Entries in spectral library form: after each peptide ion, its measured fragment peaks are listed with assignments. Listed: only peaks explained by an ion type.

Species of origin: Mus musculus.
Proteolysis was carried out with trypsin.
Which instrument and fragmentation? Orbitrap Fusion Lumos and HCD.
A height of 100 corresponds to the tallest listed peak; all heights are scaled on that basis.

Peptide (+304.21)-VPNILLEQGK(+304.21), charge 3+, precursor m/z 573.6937
199.1809 5 internal-IL-CO
212.1030 9 internal-PN
215.1391 6 internal-LE-CO
227.1754 6 internal-IL
243.1338 8 internal-LE
305.2145 10 tag ion
310.1911 4 y3-NH3++
325.1870 4 internal-PNI
376.2881 9 a1
404.2829 62 b1
451.3205 28 y1
508.3418 72 y2
615.3792 100 b3
618.3892 6 y3-H2O
619.3744 17 y3-NH3
636.4007 28 y3
700.4671 9 a4
728.4636 92 b4
747.4362 7 y4-H2O
765.4439 25 y4
841.5480 29 b5
878.5264 11 y5
Conf.: 99%

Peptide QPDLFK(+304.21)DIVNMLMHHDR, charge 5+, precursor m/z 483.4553
110.0714 25 imm H
120.0809 100 imm F
175.1190 31 y1
209.0922 20 b2-NH3
214.1188 13 internal-VN
218.0957 18 internal-NM-CO
246.0910 16 internal-NM
282.6354 15 y4++
305.2146 34 tag ion
324.1193 42 b3-NH3
359.1759 12 internal-NML
404.6976 13 y6++
427.2050 33 y3
436.2195 21 b4-H2O
437.2013 14 b4-NH3
454.2312 11 b4
470.2186 15 y7++
508.2999 12 b6-H2O++
518.7277 10 y8-NH3++
527.2401 23 y8++
548.3366 46 internal-K(+304.21)D
564.2642 41 y4
565.8127 93 b7-H2O++
622.3538 11 b8-H2O++
695.3052 53 y5
695.4059 33 internal-FK(+304.21)D
808.3893 33 y6
Conf.: 99%

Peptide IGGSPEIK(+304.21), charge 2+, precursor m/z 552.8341
145.0607 5 internal-GS
171.1129 14 b2
199.1079 21 internal-PE-CO
202.0822 6 internal-GGS
227.1029 39 internal-PE
228.1345 11 b3
287.1720 7 a4
297.1555 9 b4-H2O
305.2148 8 tag ion
314.1347 4 internal-SPE
315.1663 6 b4
340.1873 9 internal-PEI
386.7477 6 y4-H2O++
395.7536 51 y4++
451.3204 100 y1
564.4047 75 y2
675.4348 7 y3-H2O
693.4476 34 y3
790.5002 58 y4
991.5748 4 y7
Conf.: 99%

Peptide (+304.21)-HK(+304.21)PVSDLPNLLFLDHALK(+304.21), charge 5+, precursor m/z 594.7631
110.0715 14 imm H
120.0810 8 imm F
212.1033 27 internal-PN
305.2148 16 tag ion
325.1874 16 internal-LPN
357.5708 8 b4+++
386.7543 12 y4++
399.1877 13 internal-PVSD
424.9242 44 b6+++
437.7921 83 b2++
442.2747 14 b1
444.2682 8 y5++
451.3208 49 y1
535.8530 8 b4++
564.4053 42 y2
574.3450 22 y7++
630.8867 17 y8++
635.4423 27 y3
636.8829 100 b6++
687.4277 9 y9++
693.4247 27 b7++
744.4514 9 y10++
772.5011 12 y4
792.9766 13 y11++
798.9738 12 b9++
887.5278 9 y5
Conf.: 99%